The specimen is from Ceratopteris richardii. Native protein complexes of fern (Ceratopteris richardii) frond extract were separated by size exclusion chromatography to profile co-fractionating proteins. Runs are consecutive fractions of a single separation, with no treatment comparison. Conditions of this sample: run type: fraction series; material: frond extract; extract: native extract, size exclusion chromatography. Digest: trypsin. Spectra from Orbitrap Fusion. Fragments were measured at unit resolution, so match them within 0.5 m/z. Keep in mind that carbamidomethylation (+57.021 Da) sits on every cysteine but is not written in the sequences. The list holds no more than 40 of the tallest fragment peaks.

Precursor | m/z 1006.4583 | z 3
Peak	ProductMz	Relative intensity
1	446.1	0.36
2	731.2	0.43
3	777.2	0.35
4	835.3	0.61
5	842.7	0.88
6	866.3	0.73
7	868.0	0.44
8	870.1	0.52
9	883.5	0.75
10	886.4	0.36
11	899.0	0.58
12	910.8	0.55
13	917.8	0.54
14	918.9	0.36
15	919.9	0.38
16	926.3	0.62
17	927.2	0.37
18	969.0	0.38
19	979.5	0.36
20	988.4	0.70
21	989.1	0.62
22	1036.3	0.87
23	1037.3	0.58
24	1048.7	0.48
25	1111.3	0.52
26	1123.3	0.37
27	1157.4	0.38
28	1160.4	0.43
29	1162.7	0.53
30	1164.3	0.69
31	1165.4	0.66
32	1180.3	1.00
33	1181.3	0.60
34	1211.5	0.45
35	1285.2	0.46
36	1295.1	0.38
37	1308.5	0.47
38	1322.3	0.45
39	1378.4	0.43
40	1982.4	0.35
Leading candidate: M(+15.99)VALFDNEEVGSDSAQGAGSPAM(+15.99)FQAISR, probability 0.90
PTMs: oxidation on M1 and oxidation on M23
Elemental formula: C126H197N35O47S2
Calculated monoisotopic mass: 3016.3543 Da
Error: -0.4 ppm
Protein: aspartyl aminopeptidase (KP509_02G090200, A0A8T2V8I4)
Residues: 373-401
Protein's organism: Ceratopteris richardii
Neutral mass: 3016.353 Da
Fragment annotation: y_11 at 1180.3, y_9 at 1036.3, b_17++ at 883.5, b_10 at 1164.3, y_11 isotope at 1181.3, y_18++ at 899.0, y_9 isotope at 1037.3, y_23++ at 1162.7, y_13 at 1308.5, b_26++ at 1322.3, y_7 at 868.0, b_27++ at 1378.4, b_18++ at 919.9, y_10 at 1123.3, y_4 at 446.1